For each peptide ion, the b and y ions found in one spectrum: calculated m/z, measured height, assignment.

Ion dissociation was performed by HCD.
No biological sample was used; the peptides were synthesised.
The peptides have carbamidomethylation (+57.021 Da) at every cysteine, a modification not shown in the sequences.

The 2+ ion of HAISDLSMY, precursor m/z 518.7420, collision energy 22
182.08:100 "y1",313.12:15 "y2"
362.68:4 "b7^2",400.15:3 "y3"
524.25:3 "b5",637.33:9 "b6"
724.36:43 "b7",855.40:30 "b8"

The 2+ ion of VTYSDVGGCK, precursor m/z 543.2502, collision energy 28
147.11:2 "y1",201.12:35 "b2"
307.14:3 "y2",361.66:1 "y7^2"
364.16:4 "y3",421.19:19 "y4"
443.19:10 "y8^2",451.22:1 "b4"
493.72:3 "y9^2",520.25:18 "y5"
566.25:2 "b5",635.28:18 "y6"
665.31:1 "b6",722.31:54 "y7"
885.38:100 "y8",986.42:33 "y9"

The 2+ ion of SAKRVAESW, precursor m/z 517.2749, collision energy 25
159.08:15 "b2",205.10:68 "y1"
292.13:100 "y2",371.71:16 "b7^2"
415.23:69 "b8^2",438.24:39 "y7^2"
542.34:17 "b5",613.38:27 "b6"
742.42:95 "b7",829.45:60 "b8"

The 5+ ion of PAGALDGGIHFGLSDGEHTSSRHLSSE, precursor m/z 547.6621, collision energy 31
148.06:74 "y1",169.10:50 "b2"
226.12:22 "b3",235.09:46 "y2"
297.16:29 "b4",322.12:7 "y3"
380.85:7 "y10^3",410.24:16 "b5"
442.87:7 "y12^3",445.23:9 "b10^2"
502.24:8 "y9^2",547.27:100 "b12^2"
570.77:24 "y10^2",572.27:11 "y5"
639.31:14 "b8",663.81:27 "y12^2"
721.32:12 "y13^2",728.37:6 "y6"
764.83:45 "y14^2",767.36:10 "b23^3"
775.69:34 "y22^3",813.38:11 "y23^3"
815.40:6 "y7",849.89:41 "y16^2"
902.43:19 "y8",923.42:33 "y17^2"
1003.48:24 "y9"

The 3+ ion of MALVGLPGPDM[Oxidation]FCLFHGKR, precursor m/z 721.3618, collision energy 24
175.12:3 "y1",203.08:12 "b2"
316.17:18 "b3",360.24:1 "y3"
415.24:4 "b4",472.26:6 "b5"
585.34:6 "b6",606.29:1 "y9^2"
644.36:2 "y5",712.33:2 "y11^2"
740.84:3 "y12^2",757.45:1 "y6"
789.37:100 "y13^2",845.91:6 "y14^2"
874.42:34 "y15^2",917.48:1 "y7"
923.96:14 "y16^2",980.50:5 "y17^2"
1016.02:1 "y18^2",1064.55:1 "y8"
1211.58:1 "y9"

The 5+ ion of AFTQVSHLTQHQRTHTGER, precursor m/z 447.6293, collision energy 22
219.11:29 "b2",231.62:2 "y4^2"
320.16:1 "b3",361.18:1 "y3"
428.72:1 "y7^2",448.22:38 "b4"
450.89:4 "y11^3",462.23:2 "y4"
488.59:6 "y12^3",492.75:6 "y8^2"
534.27:19 "y13^3",557.29:5 "b10^2"
561.28:7 "y9^2",563.28:34 "y14^3"
596.31:100 "y15^3",625.82:2 "b11^2"
638.99:21 "y16^3",672.68:7 "y17^3"
675.83:6 "y11^2",732.38:2 "y12^2"